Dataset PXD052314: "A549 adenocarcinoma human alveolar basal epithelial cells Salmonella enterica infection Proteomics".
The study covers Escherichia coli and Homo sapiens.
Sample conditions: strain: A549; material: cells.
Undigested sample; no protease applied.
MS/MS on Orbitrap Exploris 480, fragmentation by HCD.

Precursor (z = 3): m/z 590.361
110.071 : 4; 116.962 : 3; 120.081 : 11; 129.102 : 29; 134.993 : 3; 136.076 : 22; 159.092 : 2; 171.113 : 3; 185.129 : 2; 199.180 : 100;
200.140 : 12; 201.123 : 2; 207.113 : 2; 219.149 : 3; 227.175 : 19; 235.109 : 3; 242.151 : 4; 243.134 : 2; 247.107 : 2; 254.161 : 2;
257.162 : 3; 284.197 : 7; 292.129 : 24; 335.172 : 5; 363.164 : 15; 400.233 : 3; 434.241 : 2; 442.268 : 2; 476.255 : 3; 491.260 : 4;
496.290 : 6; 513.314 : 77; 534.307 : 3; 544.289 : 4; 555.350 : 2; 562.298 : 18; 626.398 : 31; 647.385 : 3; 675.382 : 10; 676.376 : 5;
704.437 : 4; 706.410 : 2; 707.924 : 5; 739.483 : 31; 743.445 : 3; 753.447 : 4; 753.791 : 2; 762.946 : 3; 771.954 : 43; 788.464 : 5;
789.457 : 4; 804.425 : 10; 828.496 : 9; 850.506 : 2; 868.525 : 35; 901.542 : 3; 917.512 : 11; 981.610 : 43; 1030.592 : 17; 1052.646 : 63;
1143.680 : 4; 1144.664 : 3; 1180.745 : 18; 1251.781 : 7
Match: LIGAYAKALEIIPRQL 99%
Modifications: none; Chemical formula: C83H141N21O21; Explained intensity: 79%; Order taken from the database: P13-L16
Peak annotations: y_4 513.314 | y_4++ 257.162 | y_5 626.398 | y_6 739.483 | y_7 868.525 | y_8 981.610 | y_9 1052.646 | y_10 1180.745 | y_11 1251.781 | y_12++ 707.924 | y_13++ 743.445 | y_14++ 771.954 | y_15++ 828.496 | b_2 227.175 | b_3 284.197 | b_8 788.464 | b_10 1030.592 | b_11 1143.680 | y_2-H2O 242.151 | y_2-NH3 243.134 | y_4-NH3 496.290 | y_14-H2O++ 762.946 | a_2 199.180 | internal IG 171.113 | internal AL 185.129 | internal AK 200.140 | internal AY-CO 207.113 | internal AY 235.109 | internal PR 254.161 | internal GAY 292.129 | internal GAYA 363.164 | internal AYAK 434.241 | internal KALE 442.268 | Y immonium 136.076